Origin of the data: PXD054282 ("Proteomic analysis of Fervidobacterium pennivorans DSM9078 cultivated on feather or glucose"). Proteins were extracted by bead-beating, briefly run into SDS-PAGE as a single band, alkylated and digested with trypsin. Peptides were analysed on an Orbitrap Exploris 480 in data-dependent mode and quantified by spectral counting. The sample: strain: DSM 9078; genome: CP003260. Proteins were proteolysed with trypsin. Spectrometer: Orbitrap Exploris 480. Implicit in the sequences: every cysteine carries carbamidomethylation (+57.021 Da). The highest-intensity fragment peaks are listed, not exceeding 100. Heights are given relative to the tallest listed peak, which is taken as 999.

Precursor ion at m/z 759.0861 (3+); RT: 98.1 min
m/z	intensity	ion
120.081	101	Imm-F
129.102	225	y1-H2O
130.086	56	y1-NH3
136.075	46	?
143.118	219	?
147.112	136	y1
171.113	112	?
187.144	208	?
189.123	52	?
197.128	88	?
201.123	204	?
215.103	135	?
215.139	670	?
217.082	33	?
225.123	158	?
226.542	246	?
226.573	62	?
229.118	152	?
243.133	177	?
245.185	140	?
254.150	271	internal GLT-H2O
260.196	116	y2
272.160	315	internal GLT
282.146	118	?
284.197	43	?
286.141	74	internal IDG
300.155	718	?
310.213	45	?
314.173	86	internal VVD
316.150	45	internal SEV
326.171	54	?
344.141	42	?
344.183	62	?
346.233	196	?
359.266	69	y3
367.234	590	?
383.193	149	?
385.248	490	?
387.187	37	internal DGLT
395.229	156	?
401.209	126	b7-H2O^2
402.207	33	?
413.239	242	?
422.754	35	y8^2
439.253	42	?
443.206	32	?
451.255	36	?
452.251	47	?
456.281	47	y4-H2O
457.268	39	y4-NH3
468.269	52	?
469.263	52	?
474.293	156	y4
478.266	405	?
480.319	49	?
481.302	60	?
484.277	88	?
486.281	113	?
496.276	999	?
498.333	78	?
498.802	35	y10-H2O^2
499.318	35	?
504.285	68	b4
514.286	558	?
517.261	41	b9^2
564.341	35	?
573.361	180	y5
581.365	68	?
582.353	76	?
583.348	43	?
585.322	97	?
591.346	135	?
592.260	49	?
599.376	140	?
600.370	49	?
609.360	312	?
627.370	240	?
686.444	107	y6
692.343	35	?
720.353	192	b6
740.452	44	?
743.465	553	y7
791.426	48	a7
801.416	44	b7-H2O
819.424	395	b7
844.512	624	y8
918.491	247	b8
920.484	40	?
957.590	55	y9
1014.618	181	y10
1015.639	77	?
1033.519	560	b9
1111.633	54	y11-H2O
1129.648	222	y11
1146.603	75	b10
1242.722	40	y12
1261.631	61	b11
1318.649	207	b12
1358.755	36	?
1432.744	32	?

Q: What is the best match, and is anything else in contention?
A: {"KVFESEVVDIDGLTGIVDVIK": 0.99}

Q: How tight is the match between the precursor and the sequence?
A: The calculated m/z equals 759.0859; accordingly, the error equals +0.3 ppm.

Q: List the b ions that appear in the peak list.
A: b4, b6, b7, b8, b9, b10, b11 and b12.